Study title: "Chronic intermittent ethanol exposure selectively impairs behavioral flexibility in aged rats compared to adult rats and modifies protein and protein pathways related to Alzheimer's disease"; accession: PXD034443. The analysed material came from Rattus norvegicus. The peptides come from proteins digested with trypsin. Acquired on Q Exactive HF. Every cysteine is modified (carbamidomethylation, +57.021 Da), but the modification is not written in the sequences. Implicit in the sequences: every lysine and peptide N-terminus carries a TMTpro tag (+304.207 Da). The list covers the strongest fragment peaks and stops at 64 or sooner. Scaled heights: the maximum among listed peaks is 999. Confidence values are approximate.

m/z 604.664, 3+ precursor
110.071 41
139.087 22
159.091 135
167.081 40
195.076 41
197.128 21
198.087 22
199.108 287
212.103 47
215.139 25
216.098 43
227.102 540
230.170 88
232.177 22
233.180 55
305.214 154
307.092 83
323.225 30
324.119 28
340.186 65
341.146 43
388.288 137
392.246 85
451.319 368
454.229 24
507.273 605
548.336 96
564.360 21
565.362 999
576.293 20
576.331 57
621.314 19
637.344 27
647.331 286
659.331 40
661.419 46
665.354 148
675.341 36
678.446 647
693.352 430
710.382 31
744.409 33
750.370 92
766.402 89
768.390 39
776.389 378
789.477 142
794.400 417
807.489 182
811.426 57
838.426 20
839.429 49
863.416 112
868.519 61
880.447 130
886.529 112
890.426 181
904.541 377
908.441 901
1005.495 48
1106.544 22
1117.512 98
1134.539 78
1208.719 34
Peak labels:
451.319	y1
565.362	y2
678.446	y3
807.489	y4
904.541	y5
392.246	b1
507.273	b2
693.352	b3
794.400	b4
908.441	b5
1005.495	b6
1134.539	b7
548.336	y2-NH3
661.419	y3-NH3
789.477	y4-H2O
886.529	y5-H2O
675.341	b3-H2O
776.389	b4-H2O
890.426	b5-H2O
1117.512	b7-NH3
665.354	a3
766.402	a4
880.447	a5
1106.544	a7
198.087	internal-TN-H2O
199.108	internal-PE-CO
212.103	internal-NP
216.098	internal-TN
227.102	internal-PE
340.186	internal-PEI
341.146	internal-NPE
454.229	internal-NPEI
159.091	immonium W
305.214	cleaved tag
First choice: SDWTNPEINK
Confidence in the match: very high
Also possible: none in contention
Chemical formula: C68[13C]14H128N16[15N]4O25 | Theoretical neutral mass: 1810.9711 Da | Matched intensity: 83% | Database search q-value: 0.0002 | Protein match: ER membrane protein complex subunit 8 (Emc8, Q5FVL2) | Neutral mass: 1810.970 Da | Order not fixed by the main ion series: none